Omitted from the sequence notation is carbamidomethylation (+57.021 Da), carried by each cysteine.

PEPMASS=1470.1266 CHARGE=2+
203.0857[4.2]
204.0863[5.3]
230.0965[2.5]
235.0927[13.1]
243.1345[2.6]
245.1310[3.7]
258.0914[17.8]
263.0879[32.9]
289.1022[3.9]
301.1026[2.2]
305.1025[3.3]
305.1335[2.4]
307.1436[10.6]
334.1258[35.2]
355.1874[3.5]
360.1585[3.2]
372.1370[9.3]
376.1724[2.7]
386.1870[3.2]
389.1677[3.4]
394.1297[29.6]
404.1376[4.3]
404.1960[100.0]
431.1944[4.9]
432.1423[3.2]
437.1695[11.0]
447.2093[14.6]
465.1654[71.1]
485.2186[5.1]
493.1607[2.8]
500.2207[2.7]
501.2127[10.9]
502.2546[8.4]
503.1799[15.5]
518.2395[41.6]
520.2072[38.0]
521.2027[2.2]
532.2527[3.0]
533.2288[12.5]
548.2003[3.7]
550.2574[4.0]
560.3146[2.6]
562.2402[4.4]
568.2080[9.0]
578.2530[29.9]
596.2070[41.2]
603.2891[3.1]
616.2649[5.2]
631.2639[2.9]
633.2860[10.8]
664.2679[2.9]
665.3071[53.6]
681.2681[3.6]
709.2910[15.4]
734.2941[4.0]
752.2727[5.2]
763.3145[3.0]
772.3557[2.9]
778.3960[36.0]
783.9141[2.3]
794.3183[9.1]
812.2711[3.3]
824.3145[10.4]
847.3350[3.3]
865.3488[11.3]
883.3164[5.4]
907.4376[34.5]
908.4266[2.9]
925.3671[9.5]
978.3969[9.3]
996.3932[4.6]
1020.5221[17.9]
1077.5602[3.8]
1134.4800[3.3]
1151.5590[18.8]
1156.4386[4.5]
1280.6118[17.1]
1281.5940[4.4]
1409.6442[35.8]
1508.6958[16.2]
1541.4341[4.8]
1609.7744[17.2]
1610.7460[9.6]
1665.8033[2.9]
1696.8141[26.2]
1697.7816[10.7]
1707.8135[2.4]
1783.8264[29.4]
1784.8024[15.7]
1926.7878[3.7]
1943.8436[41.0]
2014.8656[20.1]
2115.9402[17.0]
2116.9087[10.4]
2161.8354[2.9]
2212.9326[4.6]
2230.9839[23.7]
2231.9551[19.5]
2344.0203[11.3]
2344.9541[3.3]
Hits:
#1 MMMAMIDTACSSTVEEMLEIFNPCK (confidence 99%)
Modifications: only the fixed ones; Chemical formula: C121H199N29O41S7; Theoretical neutral mass: 2938.2423 Da; Cleavages seen: 22 of 24; Species: Psylliodes chrysocephalus; Order not shown by the fragments: C24-K25
What each peak is: 307.14 [y2] | 404.20 [y3] | 518.24 [y4] | 665.31 [y5] | 778.40 [y6] | 907.44 [y7] | 1020.52 [y8] | 1151.56 [y9] | 1280.61 [y10] | 1409.64 [y11] | 1508.70 [y12] | 1609.77 [y13] | 1696.81 [y14] | 1783.83 [y15] | 1943.84 [y16] | 2014.87 [y17] | 2115.94 [y18] | 2230.98 [y19] | 2344.02 [y20] | 263.09 [b2] | 394.13 [b3] | 465.17 [b4] | 596.21 [b5] | 709.29 [b6] | 824.31 [b7] | 925.37 [b8] | 996.39 [b9] | 1156.44 [b10] | 2161.84 [b19] | 386.19 [y3-H2O] | 501.21 [y4-NH3] | 2212.93 [y19-H2O] | 978.40 [b9-H2O] | 235.09 [a2] | 437.17 [a4] | 568.21 [a5] | 203.09 [internal MA] | 230.10 [internal PC-CO] | 243.13 [internal LE] | 245.13 [internal MI] | 258.09 [internal PC] | 334.13 [internal MMA] | 360.16 [internal MID] | 372.14 [internal NPC] | 431.19 [internal AMID] | 447.21 [internal MAMI]

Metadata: Biological source: Psylliodes chrysocephalus. Recorded for this sample: material: whole body, adult females (pool of 4). Peptides were generated by digestion with trypsin. Fragmentation: HCD; instrument: Q Exactive.